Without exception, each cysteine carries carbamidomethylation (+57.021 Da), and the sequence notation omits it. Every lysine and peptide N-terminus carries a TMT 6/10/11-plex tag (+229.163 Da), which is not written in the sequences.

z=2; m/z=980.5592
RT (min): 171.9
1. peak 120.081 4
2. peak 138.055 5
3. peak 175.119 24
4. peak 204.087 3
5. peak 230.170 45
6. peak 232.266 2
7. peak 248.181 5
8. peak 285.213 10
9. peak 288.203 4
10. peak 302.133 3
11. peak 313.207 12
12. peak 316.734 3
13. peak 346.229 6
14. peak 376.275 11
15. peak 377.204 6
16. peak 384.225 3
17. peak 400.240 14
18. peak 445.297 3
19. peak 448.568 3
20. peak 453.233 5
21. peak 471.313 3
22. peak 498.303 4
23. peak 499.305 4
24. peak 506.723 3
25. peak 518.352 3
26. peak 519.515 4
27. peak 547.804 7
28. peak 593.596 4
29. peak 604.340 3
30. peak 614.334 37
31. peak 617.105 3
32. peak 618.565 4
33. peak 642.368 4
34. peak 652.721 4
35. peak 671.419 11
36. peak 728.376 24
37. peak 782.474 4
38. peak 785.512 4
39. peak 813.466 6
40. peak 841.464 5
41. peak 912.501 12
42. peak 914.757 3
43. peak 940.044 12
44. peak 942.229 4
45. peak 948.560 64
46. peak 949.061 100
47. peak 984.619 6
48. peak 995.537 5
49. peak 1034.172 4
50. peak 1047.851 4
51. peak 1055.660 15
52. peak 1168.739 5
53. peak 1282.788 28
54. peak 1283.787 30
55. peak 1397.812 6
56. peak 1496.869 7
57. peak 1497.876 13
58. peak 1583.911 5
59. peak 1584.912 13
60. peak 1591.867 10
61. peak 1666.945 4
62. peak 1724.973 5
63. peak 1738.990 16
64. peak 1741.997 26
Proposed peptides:
* M(ox)SVDNLATVIGVNLIR (high, 99%)
Mods: oxidation on M1; Monoisotopic mass: 1959.1026 Da; Intensity explained: 64%; Bond coverage: 10 of 15; Precursor neutral mass: 1959.104 Da
Annotation:
1. peak 120.081 4 "?"
2. peak 138.055 5 "?"
3. peak 175.119 24 "y1"
4. peak 204.087 3 "?"
5. peak 230.170 45 "cleaved tag"
6. peak 232.266 2 "?"
7. peak 248.181 5 "?"
8. peak 285.213 10 "?"
9. peak 288.203 4 "y2"
10. peak 302.133 3 "?"
11. peak 313.207 12 "?"
12. peak 316.734 3 "?"
13. peak 346.229 6 "?"
14. peak 376.275 11 "?"
15. peak 377.204 6 "b1"
16. peak 384.225 3 "?"
17. peak 400.240 14 "b2-64"
18. peak 445.297 3 "?"
19. peak 448.568 3 "?"
20. peak 453.233 5 "?"
21. peak 471.313 3 "?"
22. peak 498.303 4 "y4-17"
23. peak 499.305 4 "b3-64"
24. peak 506.723 3 "?"
25. peak 518.352 3 "?"
26. peak 519.515 4 "?"
27. peak 547.804 7 "?"
28. peak 593.596 4 "?"
29. peak 604.340 3 "?"
30. peak 614.334 37 "b4-64"
31. peak 617.105 3 "?"
32. peak 618.565 4 "?"
33. peak 642.368 4 "?"
34. peak 652.721 4 "?"
35. peak 671.419 11 "y6"
36. peak 728.376 24 "b5-64"
37. peak 782.474 4 "?"
38. peak 785.512 4 "?"
39. peak 813.466 6 "?"
40. peak 841.464 5 "b6-64"
41. peak 912.501 12 "b7-64"
42. peak 914.757 3 "?"
43. peak 940.044 12 "?"
44. peak 942.229 4 "?"
45. peak 948.560 64 "precursor-64(2+)"
46. peak 949.061 100 "precursor-64(2+)+i"
47. peak 984.619 6 "y9"
48. peak 995.537 5 "?"
49. peak 1034.172 4 "?"
50. peak 1047.851 4 "?"
51. peak 1055.660 15 "y10"
52. peak 1168.739 5 "y11"
53. peak 1282.788 28 "y12"
54. peak 1283.787 30 "y12+i"
55. peak 1397.812 6 "y13"
56. peak 1496.869 7 "y14"
57. peak 1497.876 13 "?"
58. peak 1583.911 5 "y15"
59. peak 1584.912 13 "?"
60. peak 1591.867 10 "?"
61. peak 1666.945 4 "?"
62. peak 1724.973 5 "?"
63. peak 1738.990 16 "?"
64. peak 1741.997 26 "?"

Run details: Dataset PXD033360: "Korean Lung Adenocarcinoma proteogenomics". In terms of species, the sample is from Homo sapiens. Proteogenomic study of lung adenocarcinoma in never-smokers lacking EGFR and ALK alterations, integrating genome, transcriptome and TMT-based proteome and phosphoproteome of tumors and adjacent normal tissue. Tumors were classified into proliferation, immune, angiogenesis and metabolism subgroups with distinct outcomes. Each run is one high-pH fraction of a TMT 10-plex set mixing several patients' samples. Sample details: material: lung tissue; clinical group: never-smoker lung adenocarcinoma without EGFR or ALK alteration; extract: tryptic peptides, high-pH reversed-phase fraction, global proteome; fraction: 16. Protease used: trypsin. MS2 spectra: HCD, acquired on Q Exactive.